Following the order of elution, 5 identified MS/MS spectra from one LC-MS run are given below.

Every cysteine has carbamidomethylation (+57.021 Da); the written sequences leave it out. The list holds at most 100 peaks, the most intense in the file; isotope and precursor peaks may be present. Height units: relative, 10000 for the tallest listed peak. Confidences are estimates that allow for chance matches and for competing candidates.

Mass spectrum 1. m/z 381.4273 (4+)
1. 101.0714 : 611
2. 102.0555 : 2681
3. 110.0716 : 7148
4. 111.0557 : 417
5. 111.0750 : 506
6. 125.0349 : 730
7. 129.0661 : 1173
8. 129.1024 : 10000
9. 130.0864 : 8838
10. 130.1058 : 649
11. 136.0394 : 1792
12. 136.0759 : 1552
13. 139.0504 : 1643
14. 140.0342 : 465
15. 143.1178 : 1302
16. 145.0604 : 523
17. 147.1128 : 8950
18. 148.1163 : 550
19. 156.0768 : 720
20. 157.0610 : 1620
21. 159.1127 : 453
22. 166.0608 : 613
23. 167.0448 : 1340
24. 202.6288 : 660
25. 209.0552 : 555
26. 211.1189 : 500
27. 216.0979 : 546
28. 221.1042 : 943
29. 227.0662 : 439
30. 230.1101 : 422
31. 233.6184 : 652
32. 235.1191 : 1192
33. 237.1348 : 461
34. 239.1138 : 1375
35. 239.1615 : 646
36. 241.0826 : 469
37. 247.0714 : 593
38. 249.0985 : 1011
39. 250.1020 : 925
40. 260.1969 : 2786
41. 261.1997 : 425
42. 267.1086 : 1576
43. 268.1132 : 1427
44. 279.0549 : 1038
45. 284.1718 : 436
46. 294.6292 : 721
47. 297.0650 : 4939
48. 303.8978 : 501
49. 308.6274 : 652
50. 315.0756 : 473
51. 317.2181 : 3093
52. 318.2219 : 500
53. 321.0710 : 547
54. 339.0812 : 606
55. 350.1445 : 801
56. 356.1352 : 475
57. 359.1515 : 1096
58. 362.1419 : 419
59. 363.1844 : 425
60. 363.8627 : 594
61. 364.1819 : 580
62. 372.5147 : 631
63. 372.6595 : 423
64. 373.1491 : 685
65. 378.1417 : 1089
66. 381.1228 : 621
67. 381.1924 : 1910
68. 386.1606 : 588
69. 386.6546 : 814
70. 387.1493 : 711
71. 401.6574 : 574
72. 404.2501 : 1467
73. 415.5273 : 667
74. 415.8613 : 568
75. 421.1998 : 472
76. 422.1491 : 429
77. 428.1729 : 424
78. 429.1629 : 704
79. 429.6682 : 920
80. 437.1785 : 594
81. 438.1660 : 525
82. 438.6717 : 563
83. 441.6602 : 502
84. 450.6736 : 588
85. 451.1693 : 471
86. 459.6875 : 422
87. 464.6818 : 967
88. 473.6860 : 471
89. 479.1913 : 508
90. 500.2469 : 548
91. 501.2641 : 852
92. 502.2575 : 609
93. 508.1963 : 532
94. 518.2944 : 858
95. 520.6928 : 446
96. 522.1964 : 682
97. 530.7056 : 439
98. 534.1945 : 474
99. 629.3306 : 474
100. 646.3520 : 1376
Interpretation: NEEEHTHGANSGLK, high, 90%
Formula: C61H95N21O25
Precursor mass error: -0.5 ppm
Backbone bonds with an ion: 6 of 13
Neutral mass: 1521.680 Da
Order not shown by the fragments: N1-H7, G8-A9
Fragment assignments:
m/z 102.0555: imm(E)
m/z 110.0716: imm(H)
m/z 111.0750: imm(H) M+1
m/z 129.1024: y1-H2O
m/z 130.0864: y1-NH3
m/z 130.1058: y1-H2O M+1
m/z 147.1128: y1
m/z 148.1163: y1 M+1
m/z 159.1127: y3^2
m/z 202.6288: y4^2
m/z 216.0979: a2
m/z 227.0662: b2-NH3
m/z 260.1969: y2
m/z 261.1997: y2 M+1
m/z 317.2181: y3
m/z 318.2219: y3 M+1
m/z 404.2501: y4
m/z 501.2641: y5-NH3
m/z 502.2575: y10-H2O^2
m/z 518.2944: y5
m/z 629.3306: y7-NH3
m/z 646.3520: y7

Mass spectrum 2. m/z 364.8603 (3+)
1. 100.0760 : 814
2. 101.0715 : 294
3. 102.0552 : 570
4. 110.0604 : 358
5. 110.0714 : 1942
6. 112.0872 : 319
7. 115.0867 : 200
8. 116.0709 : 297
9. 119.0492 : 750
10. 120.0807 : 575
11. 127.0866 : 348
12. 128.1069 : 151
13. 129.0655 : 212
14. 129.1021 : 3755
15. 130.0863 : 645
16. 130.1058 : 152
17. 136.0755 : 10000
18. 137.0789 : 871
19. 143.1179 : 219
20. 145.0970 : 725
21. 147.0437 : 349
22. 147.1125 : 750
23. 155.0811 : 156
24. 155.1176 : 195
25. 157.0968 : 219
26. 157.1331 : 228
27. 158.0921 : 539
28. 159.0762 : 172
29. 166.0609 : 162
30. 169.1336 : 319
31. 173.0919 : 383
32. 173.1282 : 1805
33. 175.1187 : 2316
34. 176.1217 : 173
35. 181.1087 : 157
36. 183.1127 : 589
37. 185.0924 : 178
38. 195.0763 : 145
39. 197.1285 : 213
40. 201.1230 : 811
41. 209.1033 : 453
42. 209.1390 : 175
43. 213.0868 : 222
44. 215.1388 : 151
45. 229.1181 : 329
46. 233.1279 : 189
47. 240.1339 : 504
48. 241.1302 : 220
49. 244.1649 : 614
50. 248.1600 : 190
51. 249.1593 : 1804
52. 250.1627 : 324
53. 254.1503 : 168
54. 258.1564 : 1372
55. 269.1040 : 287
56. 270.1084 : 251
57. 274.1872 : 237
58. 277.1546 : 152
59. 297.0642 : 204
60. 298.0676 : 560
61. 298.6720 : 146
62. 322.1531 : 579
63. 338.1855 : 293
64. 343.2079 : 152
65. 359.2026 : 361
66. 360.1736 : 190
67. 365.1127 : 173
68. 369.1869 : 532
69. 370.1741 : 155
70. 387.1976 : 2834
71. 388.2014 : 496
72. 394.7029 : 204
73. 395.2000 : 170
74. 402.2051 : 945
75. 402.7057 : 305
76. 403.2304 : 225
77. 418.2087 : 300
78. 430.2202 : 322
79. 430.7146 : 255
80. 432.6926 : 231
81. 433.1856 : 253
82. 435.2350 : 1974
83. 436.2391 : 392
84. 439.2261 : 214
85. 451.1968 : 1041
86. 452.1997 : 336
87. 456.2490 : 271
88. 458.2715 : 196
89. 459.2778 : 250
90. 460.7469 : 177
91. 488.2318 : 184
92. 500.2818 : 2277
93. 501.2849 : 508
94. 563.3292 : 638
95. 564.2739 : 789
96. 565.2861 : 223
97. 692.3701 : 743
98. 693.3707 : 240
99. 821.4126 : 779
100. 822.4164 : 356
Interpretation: ATVEEKPYR, very high, 99%
Formula: C48H77N13O16
Precursor mass error: -1.9 ppm
Backbone bonds with an ion: 7 of 8
Neutral mass: 1091.559 Da
Order not shown by the fragments: A1-T2
Fragment assignments:
m/z 102.0552: imm(E)
m/z 112.0872: imm(R-NH3)
m/z 136.0755: imm(Y)
m/z 137.0789: imm(Y) M+1
m/z 145.0970: a2
m/z 155.0811: b2-H2O
m/z 158.0921: y1-NH3
m/z 173.0919: b2
m/z 175.1187: y1
m/z 176.1217: y1 M+1
m/z 244.1649: a3
m/z 254.1503: b3-H2O
m/z 338.1855: y2
m/z 402.2051: y6-H2O^2
m/z 402.7057: y6-H2O^2 M+1
m/z 418.2087: y3-NH3
m/z 435.2350: y3
m/z 436.2391: y3 M+1
m/z 460.7469: y7^2
m/z 563.3292: y4
m/z 692.3701: y5
m/z 693.3707: y5 M+1
m/z 821.4126: y6
m/z 822.4164: y6 M+1

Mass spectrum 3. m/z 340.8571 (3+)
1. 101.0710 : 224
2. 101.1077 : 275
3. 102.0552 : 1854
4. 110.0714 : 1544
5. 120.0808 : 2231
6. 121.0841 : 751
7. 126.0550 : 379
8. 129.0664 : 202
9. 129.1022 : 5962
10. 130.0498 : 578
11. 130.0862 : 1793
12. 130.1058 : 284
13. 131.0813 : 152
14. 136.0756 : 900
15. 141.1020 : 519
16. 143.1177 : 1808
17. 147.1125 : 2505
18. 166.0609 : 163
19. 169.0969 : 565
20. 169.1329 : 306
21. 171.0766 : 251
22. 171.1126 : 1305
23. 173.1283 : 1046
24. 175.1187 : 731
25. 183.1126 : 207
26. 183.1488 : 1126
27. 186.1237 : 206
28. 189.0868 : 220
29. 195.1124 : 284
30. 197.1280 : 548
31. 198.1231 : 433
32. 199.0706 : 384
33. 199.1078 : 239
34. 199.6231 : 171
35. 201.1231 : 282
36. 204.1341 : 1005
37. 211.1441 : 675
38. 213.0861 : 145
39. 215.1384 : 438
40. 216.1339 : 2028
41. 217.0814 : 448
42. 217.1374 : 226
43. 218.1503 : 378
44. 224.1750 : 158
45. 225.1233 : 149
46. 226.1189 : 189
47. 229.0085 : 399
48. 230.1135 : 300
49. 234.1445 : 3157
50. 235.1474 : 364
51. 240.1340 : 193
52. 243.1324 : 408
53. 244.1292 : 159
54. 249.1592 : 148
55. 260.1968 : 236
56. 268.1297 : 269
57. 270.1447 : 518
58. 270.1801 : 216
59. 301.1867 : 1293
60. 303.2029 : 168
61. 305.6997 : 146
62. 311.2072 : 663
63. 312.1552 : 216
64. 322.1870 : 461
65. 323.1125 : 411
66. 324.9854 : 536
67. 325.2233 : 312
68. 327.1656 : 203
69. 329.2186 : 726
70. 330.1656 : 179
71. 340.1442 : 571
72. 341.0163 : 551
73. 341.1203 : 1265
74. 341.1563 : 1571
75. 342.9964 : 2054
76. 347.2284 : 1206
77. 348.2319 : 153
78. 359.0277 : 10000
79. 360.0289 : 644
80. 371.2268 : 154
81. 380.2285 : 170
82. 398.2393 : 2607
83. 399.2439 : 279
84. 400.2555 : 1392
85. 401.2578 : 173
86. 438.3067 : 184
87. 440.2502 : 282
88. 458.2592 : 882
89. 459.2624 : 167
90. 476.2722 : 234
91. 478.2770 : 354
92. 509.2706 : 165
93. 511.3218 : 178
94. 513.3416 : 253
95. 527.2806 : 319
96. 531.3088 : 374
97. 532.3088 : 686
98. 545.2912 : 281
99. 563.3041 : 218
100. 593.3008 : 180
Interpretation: SKIESELSK, very high, 99%
Formula: C43H77N11O17
Precursor mass error: -0.4 ppm
Backbone bonds with an ion: 7 of 8
Neutral mass: 1019.549 Da
Order not shown by the fragments: S1-K2
Fragment assignments:
m/z 101.1077: imm(K)
m/z 102.0552: imm(E)
m/z 129.1022: y1-H2O
m/z 130.0862: y1-NH3
m/z 130.1058: y1-H2O M+1
m/z 147.1125: y1
m/z 198.1231: b2-H2O
m/z 199.1078: b2-NH3
m/z 216.1339: b2
m/z 217.1374: b2 M+1
m/z 234.1445: y2
m/z 235.1474: y2 M+1
m/z 311.2072: b3-H2O
m/z 312.1552: int(IES-H2O)
m/z 329.2186: b3
m/z 330.1656: int(IES)
m/z 347.2284: y3
m/z 348.2319: y3 M+1
m/z 371.2268: int(KIE)
m/z 440.2502: b4-H2O
m/z 458.2592: b4
m/z 459.2624: b4 M+1
m/z 476.2722: y4
m/z 527.2806: b5-H2O
m/z 545.2912: b5
m/z 563.3041: y5

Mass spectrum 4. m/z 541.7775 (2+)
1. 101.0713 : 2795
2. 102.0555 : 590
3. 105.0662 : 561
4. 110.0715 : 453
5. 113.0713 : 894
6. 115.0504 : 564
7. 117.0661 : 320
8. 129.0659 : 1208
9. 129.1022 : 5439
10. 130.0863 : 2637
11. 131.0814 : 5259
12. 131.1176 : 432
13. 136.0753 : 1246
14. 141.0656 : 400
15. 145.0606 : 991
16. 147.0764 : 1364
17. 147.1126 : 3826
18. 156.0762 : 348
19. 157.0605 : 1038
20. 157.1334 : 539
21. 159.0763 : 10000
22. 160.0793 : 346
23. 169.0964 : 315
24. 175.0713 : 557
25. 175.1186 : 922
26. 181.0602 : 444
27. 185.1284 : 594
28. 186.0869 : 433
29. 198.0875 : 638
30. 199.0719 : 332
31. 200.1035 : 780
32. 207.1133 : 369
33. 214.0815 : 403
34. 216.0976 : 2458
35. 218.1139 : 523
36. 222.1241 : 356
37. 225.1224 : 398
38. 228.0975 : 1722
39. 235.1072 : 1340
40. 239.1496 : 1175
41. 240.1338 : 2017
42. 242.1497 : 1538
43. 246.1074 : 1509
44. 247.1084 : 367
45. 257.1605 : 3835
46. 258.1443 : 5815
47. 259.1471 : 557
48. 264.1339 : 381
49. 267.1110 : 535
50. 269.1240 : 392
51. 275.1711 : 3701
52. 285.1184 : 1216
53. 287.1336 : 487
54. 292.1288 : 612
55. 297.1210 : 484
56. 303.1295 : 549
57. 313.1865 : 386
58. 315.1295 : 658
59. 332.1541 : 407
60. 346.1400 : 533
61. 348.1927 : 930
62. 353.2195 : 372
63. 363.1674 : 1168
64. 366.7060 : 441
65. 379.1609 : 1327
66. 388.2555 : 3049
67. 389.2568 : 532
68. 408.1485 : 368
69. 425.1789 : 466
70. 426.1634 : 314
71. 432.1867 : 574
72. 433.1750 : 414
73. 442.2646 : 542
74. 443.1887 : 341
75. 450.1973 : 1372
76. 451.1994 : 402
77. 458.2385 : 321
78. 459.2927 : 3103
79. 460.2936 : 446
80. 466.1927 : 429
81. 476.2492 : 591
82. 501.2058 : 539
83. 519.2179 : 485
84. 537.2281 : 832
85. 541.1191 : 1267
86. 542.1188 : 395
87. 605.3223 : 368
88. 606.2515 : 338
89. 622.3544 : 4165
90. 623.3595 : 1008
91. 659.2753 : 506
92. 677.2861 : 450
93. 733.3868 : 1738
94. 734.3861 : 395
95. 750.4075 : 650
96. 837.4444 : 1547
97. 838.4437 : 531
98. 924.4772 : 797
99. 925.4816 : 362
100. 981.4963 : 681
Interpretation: TGSSQYAIQK, very high, 99%
Formula: C46H75N13O17
Precursor mass error: +0.1 ppm
Backbone bonds with an ion: 9 of 9
Neutral mass: 1081.540 Da
Order not shown by the fragments: none
Fragment assignments:
m/z 101.0713: imm(Q)
m/z 117.0661: int(GS-CO)
m/z 129.1022: y1-H2O
m/z 130.0863: y1-NH3
m/z 131.0814: a2
m/z 136.0753: imm(Y)
m/z 141.0656: b2-H2O
m/z 145.0606: int(GS)
m/z 147.0764: int(SS-CO)
m/z 147.1126: y1
m/z 157.0605: int(SS-H2O)
m/z 157.1334: int(AI-CO)
m/z 159.0763: b2
m/z 160.0793: b2 M+1
m/z 175.0713: int(SS)
m/z 185.1284: int(AI)
m/z 198.0875: int(SQ-H2O)
m/z 207.1133: int(YA-CO)
m/z 216.0976: int(SQ)
m/z 218.1139: a3
m/z 228.0975: b3-H2O
m/z 235.1072: int(YA)
m/z 242.1497: int(IQ)
m/z 246.1074: b3
m/z 247.1084: b3 M+1
m/z 257.1605: y2-H2O
m/z 258.1443: y2-NH3
m/z 259.1471: y2-NH3 M+1
m/z 264.1339: int(QY-CO)
m/z 275.1711: y2
m/z 285.1184: int(SSQ-H2O)
m/z 292.1288: int(QY)
m/z 303.1295: int(SSQ)
m/z 313.1865: int(AIQ)
m/z 315.1295: b4-H2O
m/z 348.1927: int(YAI)
m/z 363.1674: int(QYA)
m/z 379.1609: int(SQY)
m/z 388.2555: y3
m/z 389.2568: y3 M+1
m/z 442.2646: y4-NH3
m/z 443.1887: b5-H2O
m/z 450.1973: int(SQYA)
m/z 451.1994: int(SQYA) M+1
m/z 459.2927: y4
m/z 460.2936: y4 M+1
m/z 466.1927: int(SSQY)
m/z 476.2492: int(QYAI)
m/z 605.3223: y5-NH3
m/z 606.2515: b6-H2O
m/z 622.3544: y5
m/z 623.3595: y5 M+1
m/z 677.2861: b7-H2O
m/z 733.3868: y6-NH3
m/z 734.3861: y6-NH3 M+1
m/z 750.4075: y6
m/z 837.4444: y7
m/z 838.4437: y7 M+1
m/z 924.4772: y8
m/z 925.4816: y8 M+1
m/z 981.4963: y9

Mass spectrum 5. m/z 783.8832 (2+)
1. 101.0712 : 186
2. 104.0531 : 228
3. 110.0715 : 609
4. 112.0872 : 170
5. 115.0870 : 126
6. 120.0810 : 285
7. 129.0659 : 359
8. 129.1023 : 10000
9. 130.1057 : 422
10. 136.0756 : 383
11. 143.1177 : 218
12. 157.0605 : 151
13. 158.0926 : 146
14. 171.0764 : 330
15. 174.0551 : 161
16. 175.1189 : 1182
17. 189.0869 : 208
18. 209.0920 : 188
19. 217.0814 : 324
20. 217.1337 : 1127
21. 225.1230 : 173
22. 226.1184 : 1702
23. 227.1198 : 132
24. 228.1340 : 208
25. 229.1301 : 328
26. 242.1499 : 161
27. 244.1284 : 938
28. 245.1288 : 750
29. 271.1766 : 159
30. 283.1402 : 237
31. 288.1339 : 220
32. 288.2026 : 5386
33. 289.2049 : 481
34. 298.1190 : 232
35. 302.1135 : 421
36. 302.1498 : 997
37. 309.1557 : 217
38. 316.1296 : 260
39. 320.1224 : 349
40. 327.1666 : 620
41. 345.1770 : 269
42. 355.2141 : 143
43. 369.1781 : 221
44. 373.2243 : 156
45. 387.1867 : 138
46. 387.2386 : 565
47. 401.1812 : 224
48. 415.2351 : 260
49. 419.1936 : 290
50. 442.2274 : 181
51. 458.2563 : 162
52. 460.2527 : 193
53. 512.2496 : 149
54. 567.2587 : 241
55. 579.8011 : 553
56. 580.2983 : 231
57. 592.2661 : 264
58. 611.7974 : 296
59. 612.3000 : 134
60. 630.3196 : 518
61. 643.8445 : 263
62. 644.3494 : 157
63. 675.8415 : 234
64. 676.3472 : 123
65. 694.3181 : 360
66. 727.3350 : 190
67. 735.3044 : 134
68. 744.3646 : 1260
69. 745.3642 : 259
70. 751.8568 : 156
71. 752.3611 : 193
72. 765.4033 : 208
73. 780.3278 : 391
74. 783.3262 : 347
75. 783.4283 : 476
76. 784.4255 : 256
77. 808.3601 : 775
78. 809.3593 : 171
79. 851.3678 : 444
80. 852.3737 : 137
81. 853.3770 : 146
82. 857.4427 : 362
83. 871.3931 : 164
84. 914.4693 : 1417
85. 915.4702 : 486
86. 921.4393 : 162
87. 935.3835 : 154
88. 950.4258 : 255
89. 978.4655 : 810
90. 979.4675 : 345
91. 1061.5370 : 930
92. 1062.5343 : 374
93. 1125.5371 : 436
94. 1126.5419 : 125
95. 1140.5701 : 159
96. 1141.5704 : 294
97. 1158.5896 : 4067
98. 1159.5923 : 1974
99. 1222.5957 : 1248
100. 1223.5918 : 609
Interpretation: TDKPFGINGSM(ox)DLR, very high, 99%
Formula: C66H107N19O23S
Precursor mass error: +0.7 ppm
Backbone bonds with an ion: 9 of 13
Neutral mass: 1565.752 Da
Order not shown by the fragments: T1-D2, G9-D12
Fragment assignments:
m/z 104.0531: imm(M)
m/z 112.0872: imm(R-NH3)
m/z 120.0810: imm(F)
m/z 158.0926: y1-NH3
m/z 175.1189: y1
m/z 189.0869: a2
m/z 217.0814: b2
m/z 271.1766: y2-NH3
m/z 288.2026: y2
m/z 289.2049: y2 M+1
m/z 302.1498: int(PFG)
m/z 327.1666: b3-H2O
m/z 345.1770: b3
m/z 373.2243: int(KPF)
m/z 415.2351: int(PFGI)
m/z 442.2274: b4
m/z 579.8011: y11-CH4SO^2
m/z 580.2983: y11-CH4SO^2 M+1
m/z 611.7974: y11^2
m/z 612.3000: y11^2 M+1
m/z 630.3196: y6-CH4SO
m/z 643.8445: y12-CH4SO^2
m/z 644.3494: y12-CH4SO^2 M+1
m/z 675.8415: y12^2
m/z 676.3472: y12^2 M+1
m/z 694.3181: y6
m/z 744.3646: y7-CH4SO
m/z 745.3642: y7-CH4SO M+1
m/z 808.3601: y7
m/z 809.3593: y7 M+1
m/z 857.4427: y8-CH4SO
m/z 914.4693: y9-CH4SO
m/z 915.4702: y9-CH4SO M+1
m/z 921.4393: y8
m/z 978.4655: y9
m/z 979.4675: y9 M+1
m/z 1061.5370: y10-CH4SO
m/z 1062.5343: y10-CH4SO M+1
m/z 1125.5371: y10
m/z 1126.5419: y10 M+1
m/z 1158.5896: y11-CH4SO
m/z 1159.5923: y11-CH4SO M+1
m/z 1222.5957: y11
m/z 1223.5918: y11 M+1

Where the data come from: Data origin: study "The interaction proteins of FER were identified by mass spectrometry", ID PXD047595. Sample from Arabidopsis thaliana. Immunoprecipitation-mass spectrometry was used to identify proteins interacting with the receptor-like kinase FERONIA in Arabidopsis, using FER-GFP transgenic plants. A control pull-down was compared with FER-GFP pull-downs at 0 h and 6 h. The sample: genotype: FER-GFP transgenic; treatment: FER-GFP pull-down. Digested with trypsin. Tandem mass spectra were obtained on Q Exactive Plus by means of HCD fragmentation.